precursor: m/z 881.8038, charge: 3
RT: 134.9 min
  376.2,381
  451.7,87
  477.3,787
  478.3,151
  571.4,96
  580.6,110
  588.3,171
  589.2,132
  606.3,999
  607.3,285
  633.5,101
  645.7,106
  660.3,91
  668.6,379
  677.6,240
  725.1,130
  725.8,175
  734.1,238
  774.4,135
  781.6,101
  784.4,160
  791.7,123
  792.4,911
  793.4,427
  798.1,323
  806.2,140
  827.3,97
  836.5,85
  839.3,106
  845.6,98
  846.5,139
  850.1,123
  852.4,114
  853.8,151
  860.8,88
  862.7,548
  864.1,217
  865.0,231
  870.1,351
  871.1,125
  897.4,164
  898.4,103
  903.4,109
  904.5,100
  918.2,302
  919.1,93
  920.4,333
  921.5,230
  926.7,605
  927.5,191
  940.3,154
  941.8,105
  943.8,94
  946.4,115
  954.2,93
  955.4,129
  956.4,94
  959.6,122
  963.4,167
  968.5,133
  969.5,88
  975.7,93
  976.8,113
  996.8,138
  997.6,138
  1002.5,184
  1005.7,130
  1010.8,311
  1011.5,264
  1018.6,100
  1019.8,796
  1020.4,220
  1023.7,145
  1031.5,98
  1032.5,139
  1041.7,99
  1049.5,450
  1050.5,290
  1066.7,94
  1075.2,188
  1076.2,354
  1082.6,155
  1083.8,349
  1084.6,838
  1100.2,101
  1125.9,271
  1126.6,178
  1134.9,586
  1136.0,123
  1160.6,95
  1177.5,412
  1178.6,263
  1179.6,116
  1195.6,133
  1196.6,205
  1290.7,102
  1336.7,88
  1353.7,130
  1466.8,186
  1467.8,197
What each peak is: 376.2 is y1 +K[TMT6plex], 477.3 is y2 +T, 606.3 is y3 +E, 792.4 is y4 +W, 920.4 is y5 +Q, 1049.5 is y6 +E, 1177.5 is y7 +Q, 1290.7 is y8 +I, 781.6 is y11++ +LSA, 784.4 is b6, 897.4 is b7 +L, 968.5 is b8 +A, 1195.6 is b10 +NL, 1353.7 is b12 +SA, 677.6 is b12++, 1466.8 is b13 +I, 734.1 is b13++, 798.1 is b14++ +Q, 862.7 is b15++ +E, 926.7 is b16++ +Q, 1019.8 is b17++ +W, 1083.8 is b18++ +E, 1134.9 is b19++ +T, 588.3 is y3-H2O, 774.4 is y4-H2O, 903.4 is y5-NH3, 1031.5 is y6-H2O, 725.1 is y10++ or b13-H2O++, 478.3 is y2 13C, 607.3 is y3 13C, 793.4 is y4 13C, 898.4 is b7 13C, 921.5 is y5 13C, 969.5 is b8 13C, 1050.5 is y6 13C, 1178.6 is y7 13C, 1467.8 is b13 13C
Interpretation: LYHEQLLANLSAIQEQWETK[TMT6plex]
Probability: 99%
Also possible: none
Chemical formula: C117[13C]4H188N29[15N]O36
Calculated mass: 2642.3907 Da
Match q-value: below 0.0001
Protein match: Consortin (CNST, Q6PJW8)
Location: 218-237
Taxon: Homo sapiens
Observed mass: 2642.390 Da

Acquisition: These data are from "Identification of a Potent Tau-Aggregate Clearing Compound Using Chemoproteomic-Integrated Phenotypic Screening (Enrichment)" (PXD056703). organism=Homo sapiens. Recorded for this sample: strain: SH-SY5Y; material: cell lysate; extract: streptavidin enrichment of probe-labelled proteins. Proteolytic enzyme: trypsin. Instrument and fragmentation method: Orbitrap Fusion Lumos, CID. Fragment masses are of low resolution, good to about 0.5 m/z.